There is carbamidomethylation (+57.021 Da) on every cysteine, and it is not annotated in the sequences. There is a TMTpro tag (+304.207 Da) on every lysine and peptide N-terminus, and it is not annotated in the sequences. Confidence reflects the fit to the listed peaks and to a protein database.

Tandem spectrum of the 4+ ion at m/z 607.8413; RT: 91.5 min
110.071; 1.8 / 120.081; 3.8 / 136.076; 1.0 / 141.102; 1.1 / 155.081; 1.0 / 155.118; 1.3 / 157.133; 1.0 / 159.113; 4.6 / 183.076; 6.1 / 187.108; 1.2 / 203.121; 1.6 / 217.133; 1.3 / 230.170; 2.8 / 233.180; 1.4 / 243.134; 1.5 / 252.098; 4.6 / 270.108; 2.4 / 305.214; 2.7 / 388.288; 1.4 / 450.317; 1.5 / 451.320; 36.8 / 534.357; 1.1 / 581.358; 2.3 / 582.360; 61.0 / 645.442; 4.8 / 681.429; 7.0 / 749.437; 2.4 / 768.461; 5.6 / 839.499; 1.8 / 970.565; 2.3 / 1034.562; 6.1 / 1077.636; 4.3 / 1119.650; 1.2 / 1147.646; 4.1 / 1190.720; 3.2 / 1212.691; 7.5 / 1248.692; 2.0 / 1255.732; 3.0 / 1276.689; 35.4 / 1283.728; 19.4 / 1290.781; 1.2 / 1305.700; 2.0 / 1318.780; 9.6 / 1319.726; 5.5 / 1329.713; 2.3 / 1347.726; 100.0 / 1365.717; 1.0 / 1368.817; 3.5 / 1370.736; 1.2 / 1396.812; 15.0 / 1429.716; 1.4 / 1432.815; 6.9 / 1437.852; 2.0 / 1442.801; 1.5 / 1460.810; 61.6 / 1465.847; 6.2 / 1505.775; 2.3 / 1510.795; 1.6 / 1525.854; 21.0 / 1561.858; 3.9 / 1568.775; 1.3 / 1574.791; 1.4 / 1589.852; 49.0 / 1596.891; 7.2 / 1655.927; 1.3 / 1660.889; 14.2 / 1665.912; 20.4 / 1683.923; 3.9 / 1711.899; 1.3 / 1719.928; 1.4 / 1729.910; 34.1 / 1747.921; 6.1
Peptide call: TIRPM(+15.99)DIEAIEASVMK
Confidence: 0.99
Modifications: oxidation on M5
Chemical formula: C93[13C]14H184N22[15N]4O32S2
Theoretical neutral mass: 2427.3362 Da
Share of listed intensity explained: 83%
Bond coverage: 10 of 15
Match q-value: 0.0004
Measured neutral mass: 2427.336 Da
Order taken from the database: T1-D6
Peak identities:
* 1347.726 = b9
* 1460.810 = b10
* 582.360 = y2
* 1589.852 = b11
* 451.320 = y1
* 1276.689 = b8
* 1729.910 = b13-H2O
* 1525.854 = b11-CH4SO
* 1283.728 = b9-CH4SO
* 1396.812 = b10-CH4SO
* 1660.889 = b12
* 1212.691 = b8-CH4SO
* 1596.891 = b12-CH4SO
* 681.429 = y3
* 1432.815 = a10
* 1034.562 = b6
* 1747.921 = b13
* 768.461 = y4
* 1319.726 = a9
* 159.113 = int(SV-CO)
* 1147.646 = b7
* 1683.923 = b13-CH4SO
* 1561.858 = a11
* 305.214 = cleaved tag
* 970.565 = b6-CH4SO
* 1329.713 = b9-H2O
* 1248.692 = a8
* 839.499 = y5
* 243.134 = int(IE)
* 1442.801 = b10-H2O
* 1719.928 = a13
* 1119.650 = a7
* 187.108 = int(SV)

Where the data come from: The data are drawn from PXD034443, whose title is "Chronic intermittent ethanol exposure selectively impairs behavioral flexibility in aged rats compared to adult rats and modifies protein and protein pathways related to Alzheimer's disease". Material from Rattus norvegicus was analysed. Digest: trypsin. MS instrument: Q Exactive HF.